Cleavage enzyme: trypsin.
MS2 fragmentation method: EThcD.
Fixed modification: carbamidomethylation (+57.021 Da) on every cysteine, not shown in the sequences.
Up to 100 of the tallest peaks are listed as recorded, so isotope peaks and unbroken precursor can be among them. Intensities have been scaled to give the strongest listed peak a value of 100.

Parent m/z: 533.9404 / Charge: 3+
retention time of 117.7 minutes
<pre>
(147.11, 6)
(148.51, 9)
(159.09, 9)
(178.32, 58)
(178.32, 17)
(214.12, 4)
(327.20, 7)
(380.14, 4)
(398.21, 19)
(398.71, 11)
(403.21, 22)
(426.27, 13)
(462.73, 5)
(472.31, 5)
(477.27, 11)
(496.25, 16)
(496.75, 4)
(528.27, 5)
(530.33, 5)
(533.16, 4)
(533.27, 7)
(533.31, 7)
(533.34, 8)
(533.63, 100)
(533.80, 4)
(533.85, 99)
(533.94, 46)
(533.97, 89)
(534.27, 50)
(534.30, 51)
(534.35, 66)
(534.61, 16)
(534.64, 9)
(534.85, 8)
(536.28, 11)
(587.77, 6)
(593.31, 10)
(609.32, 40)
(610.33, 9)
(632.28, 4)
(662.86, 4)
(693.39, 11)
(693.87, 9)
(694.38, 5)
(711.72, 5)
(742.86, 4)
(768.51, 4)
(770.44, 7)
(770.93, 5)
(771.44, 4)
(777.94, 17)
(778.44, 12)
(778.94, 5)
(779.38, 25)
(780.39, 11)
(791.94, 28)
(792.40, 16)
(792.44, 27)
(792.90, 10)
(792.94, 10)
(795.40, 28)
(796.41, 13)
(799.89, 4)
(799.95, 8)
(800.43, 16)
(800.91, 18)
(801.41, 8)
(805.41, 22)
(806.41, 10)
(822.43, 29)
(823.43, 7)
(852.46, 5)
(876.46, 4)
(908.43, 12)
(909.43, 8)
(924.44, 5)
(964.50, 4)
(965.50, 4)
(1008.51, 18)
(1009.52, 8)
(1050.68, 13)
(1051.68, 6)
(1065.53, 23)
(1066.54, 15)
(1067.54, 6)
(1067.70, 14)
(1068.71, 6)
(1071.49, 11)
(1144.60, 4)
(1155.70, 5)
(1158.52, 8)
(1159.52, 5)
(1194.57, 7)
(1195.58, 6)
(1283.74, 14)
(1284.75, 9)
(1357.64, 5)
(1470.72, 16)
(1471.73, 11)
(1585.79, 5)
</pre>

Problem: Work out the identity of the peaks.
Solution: y1 at 147.11, immonium W at 159.09, b2 at 214.12, b3 at 327.20, int. SYE at 380.14, y6^2 at 398.21, y6^2+i at 398.71, b4 at 426.27, y7^2 at 462.73, p-17^3 at 528.27, c5 at 530.33, p^3 at 533.94, p^3+i at 534.27, p^3+2i at 534.61, z4 at 536.28, y9^2 at 587.77, z5 at 593.31, y5 at 609.32, y5+i at 610.33, c6 at 693.39, z12^2 at 742.86, z6+1 at 780.39, y6 at 795.40, y6+i at 796.41, b7 at 805.41, b7+i at 806.41, c7 at 822.43, c7+i at 823.43, z7 at 908.43, z7+1 at 909.43, y7 at 924.44, c8 at 1008.51, c8+i at 1009.52, c9 at 1065.53, c9+i at 1066.54, c9+2i at 1067.54, z8 at 1071.49, z9 at 1158.52, z9+i at 1159.52, c10 at 1194.57, c10+i at 1195.58, c11 at 1357.64, c12 at 1470.72, c12+i at 1471.73

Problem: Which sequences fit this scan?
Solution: VNIVSYEWGEYIK
Confidence: 99%
Lower-ranked matches: none